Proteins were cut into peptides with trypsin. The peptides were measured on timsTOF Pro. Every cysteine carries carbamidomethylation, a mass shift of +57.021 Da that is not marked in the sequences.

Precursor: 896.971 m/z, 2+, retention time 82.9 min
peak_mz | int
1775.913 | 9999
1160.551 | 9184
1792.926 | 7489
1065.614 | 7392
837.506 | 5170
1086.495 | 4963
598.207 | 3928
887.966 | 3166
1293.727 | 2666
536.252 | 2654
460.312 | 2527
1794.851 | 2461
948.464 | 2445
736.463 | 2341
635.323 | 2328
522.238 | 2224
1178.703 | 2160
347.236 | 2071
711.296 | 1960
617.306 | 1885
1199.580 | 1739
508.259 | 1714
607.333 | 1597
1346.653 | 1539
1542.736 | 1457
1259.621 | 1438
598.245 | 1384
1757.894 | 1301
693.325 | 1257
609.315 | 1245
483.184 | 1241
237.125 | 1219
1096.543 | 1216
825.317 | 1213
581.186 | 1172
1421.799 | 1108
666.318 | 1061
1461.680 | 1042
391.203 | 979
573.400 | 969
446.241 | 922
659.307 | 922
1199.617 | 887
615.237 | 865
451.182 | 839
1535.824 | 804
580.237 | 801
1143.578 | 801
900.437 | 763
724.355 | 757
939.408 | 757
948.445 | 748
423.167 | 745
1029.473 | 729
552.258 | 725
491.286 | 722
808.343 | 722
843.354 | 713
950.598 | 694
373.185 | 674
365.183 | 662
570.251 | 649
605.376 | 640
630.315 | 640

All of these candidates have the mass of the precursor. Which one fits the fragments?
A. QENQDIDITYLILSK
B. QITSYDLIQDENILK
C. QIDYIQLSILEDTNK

Answer: A
Matching the b and y ions to the spectrum gives 13 for A, 0 for B and 0 for C.

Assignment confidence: 0.99
Marked peaks:
ion	m/z
y3	347.236
y4	460.312
y5	573.400
y6	736.463
y7	837.506
y8	950.598
y9	1065.614
y10	1178.703
y11	1293.727
y12	1421.799
y13	1535.824
b5	615.237
b7	843.354
b4-17	483.184
b5-17	598.207
b6-17	711.296
b8-17	939.408
prec-18(2+)	887.966
prec	1792.926
int ITYL	491.286